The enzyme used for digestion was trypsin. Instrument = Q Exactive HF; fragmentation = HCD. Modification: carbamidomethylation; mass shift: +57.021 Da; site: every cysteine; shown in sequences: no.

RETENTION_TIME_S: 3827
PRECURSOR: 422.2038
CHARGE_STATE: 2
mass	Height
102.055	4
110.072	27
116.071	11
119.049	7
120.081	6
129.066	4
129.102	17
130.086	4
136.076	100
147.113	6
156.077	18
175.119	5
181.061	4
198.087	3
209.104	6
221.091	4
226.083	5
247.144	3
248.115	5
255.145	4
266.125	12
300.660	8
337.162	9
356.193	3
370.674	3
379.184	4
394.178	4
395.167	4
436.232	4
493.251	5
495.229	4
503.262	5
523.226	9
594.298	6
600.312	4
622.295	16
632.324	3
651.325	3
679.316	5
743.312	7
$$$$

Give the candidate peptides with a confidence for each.
QDPFTVH [99%]

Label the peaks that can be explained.
y1 +H at 156.077 | y2 +V at 255.145 | y3 +T at 356.193 | y4 +F at 503.262 | y5 +P at 600.312 | y5 2+ at 300.660 | b2-H2O at 226.083 | immonium H at 110.072 | immonium F at 120.081